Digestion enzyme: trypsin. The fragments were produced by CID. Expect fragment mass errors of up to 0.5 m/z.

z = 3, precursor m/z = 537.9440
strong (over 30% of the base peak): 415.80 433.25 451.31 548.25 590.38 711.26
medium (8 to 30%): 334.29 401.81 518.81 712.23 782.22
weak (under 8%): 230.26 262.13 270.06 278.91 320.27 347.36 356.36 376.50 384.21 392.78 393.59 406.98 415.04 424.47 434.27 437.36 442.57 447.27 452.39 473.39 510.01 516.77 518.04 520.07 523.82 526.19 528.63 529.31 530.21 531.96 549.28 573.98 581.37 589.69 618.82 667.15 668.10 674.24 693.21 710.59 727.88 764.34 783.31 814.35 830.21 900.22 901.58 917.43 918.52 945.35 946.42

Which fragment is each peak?
y2 +GK[+229.1629]: 433.25
y3 +D: 548.25
y4 +Y: 711.26
y4++: 356.36
y5 +A: 782.22
y6 +Y: 945.35
y6++: 473.39
b4: 667.15
b4++: 334.29
b5++ +Y: 415.80
b6++ +A: 451.31
b8++ +YD: 590.38
b9++ +G: 618.82
y2 isotope: 434.27
y3 isotope: 549.28
b4 isotope: 668.10
y4 isotope: 712.23
y5 isotope: 783.31
y6 isotope: 946.42

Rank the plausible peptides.
[+229.1629]-GHDQYAYDGK[+229.1629]
Confidence in the match: very high, 99%
Not ruled out: -